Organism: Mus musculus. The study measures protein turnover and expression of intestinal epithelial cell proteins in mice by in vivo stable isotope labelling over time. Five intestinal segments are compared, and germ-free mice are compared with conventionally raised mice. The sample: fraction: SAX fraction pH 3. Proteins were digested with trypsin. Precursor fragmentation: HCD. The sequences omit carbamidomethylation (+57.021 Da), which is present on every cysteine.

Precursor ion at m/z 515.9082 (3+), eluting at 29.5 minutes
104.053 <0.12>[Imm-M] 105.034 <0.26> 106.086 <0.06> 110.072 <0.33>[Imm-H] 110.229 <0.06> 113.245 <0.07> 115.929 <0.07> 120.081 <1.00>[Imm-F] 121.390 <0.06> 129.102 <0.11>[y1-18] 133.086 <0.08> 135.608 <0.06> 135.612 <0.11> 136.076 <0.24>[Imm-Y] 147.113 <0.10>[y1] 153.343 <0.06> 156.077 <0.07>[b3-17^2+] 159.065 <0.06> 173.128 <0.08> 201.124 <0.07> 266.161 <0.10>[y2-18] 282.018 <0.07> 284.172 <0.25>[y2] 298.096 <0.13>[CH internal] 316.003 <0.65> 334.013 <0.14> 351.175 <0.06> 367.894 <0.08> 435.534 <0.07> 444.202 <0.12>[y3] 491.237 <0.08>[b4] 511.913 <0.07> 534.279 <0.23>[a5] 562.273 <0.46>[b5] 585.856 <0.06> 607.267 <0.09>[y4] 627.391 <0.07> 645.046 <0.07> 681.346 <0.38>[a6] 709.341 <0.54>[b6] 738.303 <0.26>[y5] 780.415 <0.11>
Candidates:
  NRGYAFVMYCHK (high)
Elemental formula: C69H100N20O17S2
Error: +0.7 ppm
Matched intensity: 65%
Protein: RNA-binding protein 47 (Rbm47, Q91WT8)
Taxon: Mus musculus
Order not fixed by the main ion series: N1-Y4